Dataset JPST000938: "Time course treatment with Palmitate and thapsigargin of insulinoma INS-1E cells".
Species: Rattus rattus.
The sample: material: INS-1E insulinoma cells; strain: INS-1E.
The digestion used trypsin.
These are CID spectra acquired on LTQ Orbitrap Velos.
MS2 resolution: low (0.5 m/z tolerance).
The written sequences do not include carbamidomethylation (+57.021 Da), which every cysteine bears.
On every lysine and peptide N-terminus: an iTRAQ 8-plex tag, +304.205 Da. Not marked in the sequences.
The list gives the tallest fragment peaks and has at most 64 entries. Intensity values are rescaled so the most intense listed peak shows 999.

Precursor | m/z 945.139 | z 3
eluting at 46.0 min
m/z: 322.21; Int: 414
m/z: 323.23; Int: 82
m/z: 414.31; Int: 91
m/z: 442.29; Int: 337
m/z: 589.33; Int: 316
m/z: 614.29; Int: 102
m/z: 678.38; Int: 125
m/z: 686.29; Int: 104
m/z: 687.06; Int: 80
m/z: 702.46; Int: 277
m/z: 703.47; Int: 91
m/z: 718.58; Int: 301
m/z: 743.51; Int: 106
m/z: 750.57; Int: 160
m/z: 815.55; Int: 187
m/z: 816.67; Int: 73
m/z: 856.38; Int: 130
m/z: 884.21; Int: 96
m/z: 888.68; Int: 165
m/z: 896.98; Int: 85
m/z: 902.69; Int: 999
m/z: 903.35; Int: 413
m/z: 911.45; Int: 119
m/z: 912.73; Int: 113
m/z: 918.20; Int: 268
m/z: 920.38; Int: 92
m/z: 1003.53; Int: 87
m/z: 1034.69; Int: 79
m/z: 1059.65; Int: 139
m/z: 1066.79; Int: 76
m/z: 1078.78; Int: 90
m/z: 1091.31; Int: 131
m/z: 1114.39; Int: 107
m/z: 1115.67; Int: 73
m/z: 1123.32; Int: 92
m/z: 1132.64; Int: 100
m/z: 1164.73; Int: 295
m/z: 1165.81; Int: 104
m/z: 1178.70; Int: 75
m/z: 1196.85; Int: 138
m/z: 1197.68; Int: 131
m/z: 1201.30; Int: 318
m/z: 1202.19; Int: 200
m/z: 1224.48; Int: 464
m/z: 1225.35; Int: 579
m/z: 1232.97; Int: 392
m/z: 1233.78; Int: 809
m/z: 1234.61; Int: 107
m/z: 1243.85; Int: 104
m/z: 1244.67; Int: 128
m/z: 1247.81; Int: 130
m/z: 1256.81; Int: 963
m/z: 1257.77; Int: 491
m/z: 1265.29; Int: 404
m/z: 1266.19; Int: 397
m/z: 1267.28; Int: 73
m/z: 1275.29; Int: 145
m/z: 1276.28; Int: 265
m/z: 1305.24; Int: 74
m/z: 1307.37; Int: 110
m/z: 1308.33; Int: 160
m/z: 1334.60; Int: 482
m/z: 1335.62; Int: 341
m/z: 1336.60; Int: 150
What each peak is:
322.21: y2
678.38: y5
920.38: y7
750.57: y9++
1066.79: y14++
1123.32: y15++
1196.85: y16++
442.29: b1
589.33: b2
702.46: b3
815.55: b4
1059.65: b6
1334.60: b8
884.21: b9++
1078.78: b12++
1256.81: b15++
1247.81: b15-H2O++
414.31: a1
703.47: b3 M+1
816.67: b4 M+1
1335.62: b8 M+1
Candidate sequences:
#1 HFILDECDKM[Oxidation]LEQLDM[Oxidation]R, probability 99%
Mods: oxidation on M10 and oxidation on M16 | Calculated mass: 2832.4070 Da | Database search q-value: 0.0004 | Source protein: Spliceosome RNA helicase Ddx39b (Ddx39b, Q63413) | Position in protein: 192-208 | Neutral mass: 2832.395 Da | Order taken from the database: D5-E6, C7-D8, L11-E12, Q13-D15, M16-R17